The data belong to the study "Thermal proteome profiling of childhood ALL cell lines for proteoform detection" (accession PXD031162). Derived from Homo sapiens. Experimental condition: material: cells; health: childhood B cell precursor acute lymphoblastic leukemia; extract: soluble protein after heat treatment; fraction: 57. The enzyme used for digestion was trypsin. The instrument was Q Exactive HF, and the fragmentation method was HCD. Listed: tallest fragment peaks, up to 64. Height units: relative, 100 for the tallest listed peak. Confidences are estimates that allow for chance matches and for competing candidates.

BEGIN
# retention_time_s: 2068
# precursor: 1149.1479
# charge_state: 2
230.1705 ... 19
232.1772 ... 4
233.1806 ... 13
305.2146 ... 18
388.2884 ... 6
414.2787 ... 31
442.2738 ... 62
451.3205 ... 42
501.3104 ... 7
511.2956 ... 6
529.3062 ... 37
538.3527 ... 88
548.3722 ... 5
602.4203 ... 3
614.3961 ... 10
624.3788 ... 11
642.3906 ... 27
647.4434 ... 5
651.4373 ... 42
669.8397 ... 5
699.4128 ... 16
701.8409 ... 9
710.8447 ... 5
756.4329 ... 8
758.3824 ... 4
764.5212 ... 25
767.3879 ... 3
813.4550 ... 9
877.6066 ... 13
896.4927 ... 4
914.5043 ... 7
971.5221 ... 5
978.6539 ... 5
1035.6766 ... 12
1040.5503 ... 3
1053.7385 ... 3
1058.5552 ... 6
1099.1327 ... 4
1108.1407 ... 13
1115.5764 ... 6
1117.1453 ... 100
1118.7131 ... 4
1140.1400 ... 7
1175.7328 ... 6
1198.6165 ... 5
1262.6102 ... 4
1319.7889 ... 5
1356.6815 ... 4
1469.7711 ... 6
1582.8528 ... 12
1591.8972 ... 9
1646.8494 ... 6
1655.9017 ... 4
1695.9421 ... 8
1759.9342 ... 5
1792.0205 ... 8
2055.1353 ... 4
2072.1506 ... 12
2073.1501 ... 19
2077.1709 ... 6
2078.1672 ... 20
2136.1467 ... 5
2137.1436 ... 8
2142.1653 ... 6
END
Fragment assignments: 451.3205 -> y1 +K[+304.2071]; 538.3527 -> y2 +S; 651.4373 -> y3 +I; 764.5212 -> y4 +L; 877.6066 -> y5 +L; 978.6539 -> y6 +T; 1035.6766 -> y7 +G; 1655.9017 -> y15; 442.2738 -> b1 +[+304.2071]-H; 529.3062 -> b2 +S; 642.3906 -> b3 +L; 699.4128 -> b4 +G; 756.4329 -> b5 +G; 813.4550 -> b6 +G; 914.5043 -> b7 +T; 971.5221 -> b8 +G; 1058.5552 -> b9 +S; 1115.5764 -> b10 +G; 1262.6102 -> b11 +M[+15.9949]; 710.8447 -> b13 2+ +GT; 767.3879 -> b14 2+ +L; 1646.8494 -> b15 +L; 1759.9342 -> b16 +I; 1118.7131 -> y8-CH4SO; 1175.7328 -> y9-CH4SO; 1319.7889 -> y11-CH4SO; 1591.8972 -> y15-CH4SO; 1792.0205 -> y17-CH4SO; 511.2956 -> b2-H2O; 624.3788 -> b3-H2O; 896.4927 -> b7-H2O; 1040.5503 -> b9-H2O; 1198.6165 -> b11-CH4SO; 1356.6815 -> b13-CH4SO; 701.8409 -> b13-H2O 2+; 1469.7711 -> b14-CH4SO; 758.3824 -> b14-H2O 2+; 1582.8528 -> b15-CH4SO; 1695.9421 -> b16-CH4SO; 414.2787 -> a1; 501.3104 -> a2; 614.3961 -> a3; 1117.1453 -> p-CH4SO 2+; 1140.1400 -> p-H2O 2+; 305.2146 -> cleaved tag
Peptide call: [+304.2071]-HSLGGGTGSGM[+15.9949]GTLLISK[+304.2071]
Chance of being right: 0.50
Lower-ranked matches: [+304.2071]-HSLGGGTGSGM[+15.9949]GTLLLSK[+304.2071] [0.50]
Mass alone cannot separate the I and L versions.
Observed mass: 2296.281 Da